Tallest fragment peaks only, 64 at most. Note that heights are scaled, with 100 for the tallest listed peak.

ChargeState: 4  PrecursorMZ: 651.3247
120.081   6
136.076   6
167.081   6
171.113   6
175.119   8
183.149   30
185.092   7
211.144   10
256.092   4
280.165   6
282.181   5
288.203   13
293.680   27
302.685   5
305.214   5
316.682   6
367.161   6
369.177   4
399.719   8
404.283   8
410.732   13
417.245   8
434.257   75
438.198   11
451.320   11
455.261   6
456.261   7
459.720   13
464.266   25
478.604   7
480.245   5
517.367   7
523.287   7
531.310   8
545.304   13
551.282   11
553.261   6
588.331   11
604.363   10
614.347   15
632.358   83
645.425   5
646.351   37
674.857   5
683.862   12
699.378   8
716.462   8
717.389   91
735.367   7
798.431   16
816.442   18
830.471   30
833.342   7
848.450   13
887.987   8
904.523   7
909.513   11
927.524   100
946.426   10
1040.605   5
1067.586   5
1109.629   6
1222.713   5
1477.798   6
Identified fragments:
y1: 175.12
internal LP-CO: 183.15
internal LP: 211.14
internal PIA: 282.18
y2: 288.20
intact tag: 305.21
y3: 417.25
b1: 434.26
y8-H2O++: 455.26
y8++: 464.27
b2: 531.31
y4: 545.30
a3: 604.36
b3-H2O: 614.35
b3: 632.36
y5: 646.35
y6-H2O: 699.38
y6: 717.39
b5-H3PO4: 798.43
y7: 830.47
y8-H2O: 909.51
y8: 927.52
y9: 1040.61
y10-H3PO4: 1109.63
y11-H3PO4: 1222.71
Proposed peptide: [TMTpro]-EPTPS[Phospho]IASDIS[Phospho]LPIATQELR (tentative); or [TMTpro]-EPTPSIAS[Phospho]DIS[Phospho]LPIATQELR (speculative)
The peaks do not settle the modification site.
Protein match: Extended synaptotagmin-2 (ESYT2, A0FGR8)
Taxon: Homo sapiens

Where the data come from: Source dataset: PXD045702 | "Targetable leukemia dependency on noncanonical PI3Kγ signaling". The sample analysed here came from Homo sapiens. The study examines the dependency of acute leukemia cells on noncanonical PI3Kγ signaling, including PAK1 as a substrate, and the effects of the PI3Kγ inhibitor eganelisib. These runs are two injections of one TMTpro-18plex multiplexed phosphopeptide-enriched sample, so the conditions are mixed within each run. The sample: extract: phosphopeptide enrichment (Fe-NTA). Proteins were subjected to digestion with trypsin. For these measurements the instrument was Orbitrap Fusion Lumos and fragmentation was done by HCD.